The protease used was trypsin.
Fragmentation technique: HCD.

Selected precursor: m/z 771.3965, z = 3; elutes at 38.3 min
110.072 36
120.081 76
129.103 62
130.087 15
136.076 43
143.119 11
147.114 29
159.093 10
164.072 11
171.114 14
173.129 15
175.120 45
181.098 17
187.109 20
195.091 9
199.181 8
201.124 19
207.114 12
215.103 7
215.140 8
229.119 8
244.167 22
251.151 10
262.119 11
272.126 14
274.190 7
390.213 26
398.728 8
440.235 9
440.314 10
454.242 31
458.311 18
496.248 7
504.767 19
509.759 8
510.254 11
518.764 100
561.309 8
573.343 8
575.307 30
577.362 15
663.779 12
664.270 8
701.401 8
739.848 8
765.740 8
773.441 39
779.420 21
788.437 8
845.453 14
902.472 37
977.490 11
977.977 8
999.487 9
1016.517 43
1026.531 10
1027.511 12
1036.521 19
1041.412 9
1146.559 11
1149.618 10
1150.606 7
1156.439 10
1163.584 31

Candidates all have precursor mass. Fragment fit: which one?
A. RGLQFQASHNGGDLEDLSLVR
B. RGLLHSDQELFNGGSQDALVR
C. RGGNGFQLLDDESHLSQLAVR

The peptide is RGLLHSDQELFNGGSQDALVR (B).

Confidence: 0.99
What each peak is:
- y1, 175.120
- y2, 274.190
- y4, 458.311
- y5, 573.343
- y6, 701.401
- y7, 788.437
- y8, 845.453
- y9, 902.472
- y10, 1016.517
- y11, 1163.584
- b5, 577.362
- b7, 779.420
- b7^2, 390.213
- b8^2, 454.242
- b9, 1036.521
- b9^2, 518.764
- b10, 1149.618
- b10^2, 575.307
- y10-17, 999.487
- y11-17, 1146.559
- b9-18^2, 509.759
- b9-17^2, 510.254
- internal GL-28, 143.119
- internal GL, 171.114
- internal LH, 251.151
- internal FN, 262.119
- imm. H, 110.072
- imm. F, 120.081